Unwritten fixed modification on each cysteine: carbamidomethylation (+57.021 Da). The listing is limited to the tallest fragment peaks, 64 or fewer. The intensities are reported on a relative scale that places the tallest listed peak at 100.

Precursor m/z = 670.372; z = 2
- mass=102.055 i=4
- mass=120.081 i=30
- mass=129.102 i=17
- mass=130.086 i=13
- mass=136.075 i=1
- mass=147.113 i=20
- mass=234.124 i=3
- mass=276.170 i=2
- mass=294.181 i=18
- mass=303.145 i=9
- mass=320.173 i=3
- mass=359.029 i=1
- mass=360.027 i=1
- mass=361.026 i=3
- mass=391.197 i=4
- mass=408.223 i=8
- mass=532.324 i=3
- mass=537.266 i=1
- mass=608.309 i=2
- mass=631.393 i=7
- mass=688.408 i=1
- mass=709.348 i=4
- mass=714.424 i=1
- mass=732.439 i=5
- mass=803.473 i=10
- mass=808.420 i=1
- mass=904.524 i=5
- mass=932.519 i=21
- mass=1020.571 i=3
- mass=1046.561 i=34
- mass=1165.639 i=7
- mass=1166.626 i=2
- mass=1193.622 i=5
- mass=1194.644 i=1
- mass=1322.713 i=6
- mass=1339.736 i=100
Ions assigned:
mz,ion
147.113,y1 +K
294.181,y2 +F
408.223,y3 +N
537.266,y4 +E
608.309,y5 +A
709.348,y6 +T
808.420,y7 +V
1020.571,y9 +IV
320.173,b2 +YR
532.324,b4 +IV
631.393,b5 +V
732.439,b6 +T
803.473,b7 +A
932.519,b8 +E
1046.561,b9 +N
1193.622,b10 +F
129.102,y1-H2O
130.086,y1-NH3
276.170,y2-H2O
391.197,y3-NH3
303.145,b2-NH3
714.424,b6-H2O
904.524,a8
1165.639,a10
1339.736,parent
102.055,immonium E
120.081,immonium F
136.075,immonium Y
Likeliest peptide: YRIVVTAENFK (near certain, 99%)
Molecular formula: C62H98N16O17; Monoisotopic mass: 1338.7296 Da; Matched intensity: 95%; Bond coverage: 8 of 10; Source protein: Translation initiation factor 2 subunit alpha (eIf-2a, A0A060HM31); Organism: Nitrososphaera viennensis; Precursor neutral mass: 1338.729 Da

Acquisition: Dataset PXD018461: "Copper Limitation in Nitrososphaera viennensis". The sample material stems from Nitrososphaera viennensis EN76. Recorded for this sample: strain: EN76; material: cells; treatment: copper limitation (TETA chelator); time: 13 days; extract: TRIzol protein extract. Proteins were cut into peptides with trypsin. For these measurements the instrument was Q Exactive Plus. The peak lists were processed by MaxQuant, which moves fragments of known charge to their 1+ m/z.